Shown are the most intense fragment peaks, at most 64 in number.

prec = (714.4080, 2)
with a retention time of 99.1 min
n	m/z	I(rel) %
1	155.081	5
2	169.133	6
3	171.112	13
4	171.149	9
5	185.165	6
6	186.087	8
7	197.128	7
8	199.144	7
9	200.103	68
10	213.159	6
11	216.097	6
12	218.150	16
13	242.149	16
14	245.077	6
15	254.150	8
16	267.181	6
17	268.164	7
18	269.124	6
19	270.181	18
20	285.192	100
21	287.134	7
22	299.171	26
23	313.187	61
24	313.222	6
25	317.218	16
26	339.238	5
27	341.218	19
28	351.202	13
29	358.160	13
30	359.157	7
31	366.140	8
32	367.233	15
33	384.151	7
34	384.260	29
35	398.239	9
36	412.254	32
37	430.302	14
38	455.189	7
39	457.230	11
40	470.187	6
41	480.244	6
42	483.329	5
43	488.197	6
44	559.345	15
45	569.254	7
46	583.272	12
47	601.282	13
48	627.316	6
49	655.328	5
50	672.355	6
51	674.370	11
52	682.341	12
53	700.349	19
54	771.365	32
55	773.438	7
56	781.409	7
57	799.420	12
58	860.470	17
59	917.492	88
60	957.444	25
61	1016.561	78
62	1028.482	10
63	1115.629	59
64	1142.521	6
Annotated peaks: 218.150 -> y2 | 317.218 -> y3 | 430.302 -> y4 | 559.345 -> y5 | 674.370 -> y6 | 773.438 -> y7 | 860.470 -> y8 | 917.492 -> y9 | 1016.561 -> y10 | 1115.629 -> y11 | 200.103 -> b3 | 313.187 -> b4 | 412.254 -> b5 | 285.192 -> a4 | 384.260 -> a5 | 171.112 -> int. GI | 171.149 -> int. VV-CO | 185.165 -> int. IV-CO | 199.144 -> int. VV | 213.159 -> int. IV | 242.149 -> int. AGI | 245.077 -> int. DE | 270.181 -> int. GIV | 341.218 -> int. AGIV | 358.160 -> int. DEL | 359.157 -> int. GSVD | 457.230 -> int. VDEL
Peptide: AAGIVVGSVDELVAK
Probability correct: 99%
Chemical formula: C63H110N16O21
Calculated mass: 1426.8031 Da
Mass error: -1.2 ppm
Explained intensity: 68%
Protein: Electron transfer flavoprotein subunit beta (etfB, Q5LVI1)
Protein positions: 231-245
Organism: Ruegeria pomeroyi
Order not fixed by the main ion series: A1-G3, A14-K15

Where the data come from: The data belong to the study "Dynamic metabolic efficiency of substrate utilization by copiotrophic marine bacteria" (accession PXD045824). The study's record names Alteromonas macleodii and Ruegeria pomeroyi DSS-3. Enzyme used for proteolysis: trypsin. MS/MS acquired on Orbitrap Fusion.